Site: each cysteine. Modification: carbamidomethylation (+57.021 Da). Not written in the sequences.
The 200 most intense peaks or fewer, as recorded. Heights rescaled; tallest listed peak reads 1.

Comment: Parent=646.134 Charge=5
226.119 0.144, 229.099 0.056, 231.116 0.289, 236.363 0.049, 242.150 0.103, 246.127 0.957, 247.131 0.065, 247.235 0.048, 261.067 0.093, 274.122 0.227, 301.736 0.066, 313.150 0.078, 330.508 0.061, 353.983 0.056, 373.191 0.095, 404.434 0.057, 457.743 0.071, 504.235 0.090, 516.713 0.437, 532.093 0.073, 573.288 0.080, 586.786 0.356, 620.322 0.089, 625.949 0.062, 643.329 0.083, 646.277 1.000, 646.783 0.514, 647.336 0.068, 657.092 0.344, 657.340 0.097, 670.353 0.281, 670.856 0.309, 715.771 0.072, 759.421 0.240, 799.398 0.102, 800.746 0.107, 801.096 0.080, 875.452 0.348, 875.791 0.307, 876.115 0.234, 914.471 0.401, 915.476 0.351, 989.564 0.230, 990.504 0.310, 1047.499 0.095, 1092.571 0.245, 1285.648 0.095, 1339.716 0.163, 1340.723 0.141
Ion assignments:
| m/z | ion |
|---|---|
| 914.471 | y7 |
| 457.743 | y7++ |
| 1339.716 | y11 |
| 670.353 | y11++ |
| 875.452 | y22+++ |
| 274.122 | b2 |
| 373.191 | b3 |
| 504.235 | b4 |
| 799.398 | y6-H2O |
| 246.127 | a2 |
| 313.150 | internal PSQ |
| 247.131 | a2 isotope |
| 670.856 | y11++ isotope |
| 875.791 | y22+++ isotope |
| 915.476 | y7 isotope |
| 1340.723 | y11 isotope |
First choice: CIVMVPQWGTHQTVHLPSQLPQHEYLK
Conf.: 60%
Other contenders: nothing close
Observed mass: 3225.634 Da

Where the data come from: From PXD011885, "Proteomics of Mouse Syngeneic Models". Sample origin: Mus musculus. Lysis in 100 mM sodium carbonate; 20,000 g pellet as membrane fraction solubilised in RIPA; FASP digestion with trypsin/LysC; nano-LC C18 EASY-Spray column on Q Exactive, label-free (LFQ). Recorded for this sample: strain: 4T1; tumor type: breast cancer; extract: membrane-enriched fraction. The proteins were cleaved with trypsin. MS instrument: Q Exactive | fragmentation: HCD.